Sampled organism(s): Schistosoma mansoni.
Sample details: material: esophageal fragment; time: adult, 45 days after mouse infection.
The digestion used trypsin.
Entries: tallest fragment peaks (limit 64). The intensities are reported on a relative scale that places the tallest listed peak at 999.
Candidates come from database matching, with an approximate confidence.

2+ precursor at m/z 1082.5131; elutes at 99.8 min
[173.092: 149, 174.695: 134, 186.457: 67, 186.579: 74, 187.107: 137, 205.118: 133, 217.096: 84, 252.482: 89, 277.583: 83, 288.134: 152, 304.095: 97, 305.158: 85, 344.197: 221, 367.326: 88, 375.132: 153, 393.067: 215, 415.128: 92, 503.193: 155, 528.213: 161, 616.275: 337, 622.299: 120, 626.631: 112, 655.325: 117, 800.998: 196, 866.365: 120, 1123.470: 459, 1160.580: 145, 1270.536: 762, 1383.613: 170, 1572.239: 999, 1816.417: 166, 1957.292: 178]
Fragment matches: 173.092 -> int TA, 187.107 -> y2-H2O+, 205.118 -> y2+, 304.095 -> b3+, 375.132 -> b4+, 503.193 -> b5+, 616.275 -> b6+, 866.365 -> b8+, 1123.470 -> b10+, 1270.536 -> b11+, 1383.613 -> b12+
Plausible peptides:
1) N(deam)GMAQLSYEQFLTAAFSVVS, probable
Mods: deamidation on N1
Share of listed intensity explained: 43%
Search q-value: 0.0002
From protein: Putative programmed cell death protein (A0A3Q0KMJ7)
Position in protein: 155-174
Precursor neutral mass: 2163.012 Da
Order taken from the database: N1-M3, S7-Y8, E9-Q10, T13-V18, V19-S20